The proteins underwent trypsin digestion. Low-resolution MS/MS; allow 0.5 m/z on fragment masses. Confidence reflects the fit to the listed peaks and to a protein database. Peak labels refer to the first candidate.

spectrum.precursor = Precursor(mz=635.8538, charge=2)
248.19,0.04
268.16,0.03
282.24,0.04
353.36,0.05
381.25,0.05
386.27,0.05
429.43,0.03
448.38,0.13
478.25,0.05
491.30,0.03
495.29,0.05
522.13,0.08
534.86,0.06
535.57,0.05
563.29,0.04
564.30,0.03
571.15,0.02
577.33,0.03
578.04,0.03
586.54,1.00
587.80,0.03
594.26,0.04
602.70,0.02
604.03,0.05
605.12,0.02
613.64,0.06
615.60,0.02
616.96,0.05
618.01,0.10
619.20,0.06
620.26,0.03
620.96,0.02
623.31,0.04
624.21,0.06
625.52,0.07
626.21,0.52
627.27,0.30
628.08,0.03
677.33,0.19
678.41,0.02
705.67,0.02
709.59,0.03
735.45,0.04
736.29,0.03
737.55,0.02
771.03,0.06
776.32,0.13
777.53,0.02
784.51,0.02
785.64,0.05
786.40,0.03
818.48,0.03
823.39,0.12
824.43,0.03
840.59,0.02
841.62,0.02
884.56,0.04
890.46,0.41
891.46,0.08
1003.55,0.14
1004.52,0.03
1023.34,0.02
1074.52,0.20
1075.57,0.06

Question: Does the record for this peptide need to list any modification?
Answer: The answer is no.

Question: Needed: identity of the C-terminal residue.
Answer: The residue is lysine (K).

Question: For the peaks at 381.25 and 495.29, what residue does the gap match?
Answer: Observed difference: 114.04. Matching residue: asparagine (N). Residue mass: 114.04.

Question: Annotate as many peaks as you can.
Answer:
y2: 248.19
y4: 448.38
y5: 563.29
y6: 677.33
y7: 776.32
y8: 890.46
y9: 1003.55
y10: 1074.52
y11++: 586.54
b3: 268.16
b4: 381.25
b5: 495.29
b6: 594.26
b8: 823.39
b5-NH3: 478.25
y6 isotope: 678.41
b8 isotope: 824.43
y8 isotope: 891.46
y9 isotope: 1004.52
y10 isotope: 1075.57

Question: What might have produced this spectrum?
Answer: VPAINVNDSITK
Confidence in the match: high, 99%
Runners-up: -

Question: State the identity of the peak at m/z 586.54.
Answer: For m/z 586.54, the assignment is y11++: the last 11 residues (PAINVNDSITK), charge 2+.

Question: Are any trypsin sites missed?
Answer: There are none.

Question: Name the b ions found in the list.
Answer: b3, b4, b5, b6 and b8.